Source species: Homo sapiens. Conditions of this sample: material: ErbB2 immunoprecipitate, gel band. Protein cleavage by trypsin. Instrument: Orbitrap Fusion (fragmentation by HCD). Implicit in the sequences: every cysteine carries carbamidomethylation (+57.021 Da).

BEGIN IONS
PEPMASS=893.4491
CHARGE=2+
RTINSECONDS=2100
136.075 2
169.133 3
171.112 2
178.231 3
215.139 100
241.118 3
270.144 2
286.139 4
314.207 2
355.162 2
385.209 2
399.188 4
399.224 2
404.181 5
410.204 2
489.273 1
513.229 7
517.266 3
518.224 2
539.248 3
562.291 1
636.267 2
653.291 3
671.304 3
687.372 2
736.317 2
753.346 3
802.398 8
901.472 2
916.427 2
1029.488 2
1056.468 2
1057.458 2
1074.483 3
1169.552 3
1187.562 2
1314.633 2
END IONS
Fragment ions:
- 136.075: immonium Y
- 171.112: int. LG
- 215.139: y(2)
- 241.118: int. PE[+14.0157]
- 270.144: int. PTA
- 286.139: int. GLD
- 314.207: y(3)
- 355.162: int. NPE[+14.0157]
- 385.209: int. GLDV
- 399.188: int. PTAE
- 399.224: int. LGLD
- 404.181: int. PE[+14.0157]Y
- 410.204: b(5)-H2O
- 513.229: int. PTAEN
- 517.266: int. PE[+14.0157]YL
- 518.224: int. NPE[+14.0157]Y
- 539.248: b(6)-H2O
- 653.291: b(7)-H2O
- 671.304: b(7)
- 687.372: int. PE[+14.0157]YLGL
- 1056.468: b(10)-H2O
- 1057.458: b(10)-NH3
- 1074.483: b(10)
- 1169.552: b(11)-H2O
- 1187.562: b(11)
Likeliest peptide: GTPTAENPE[+14.0157]YLGLDVPV
Probability correct: 40%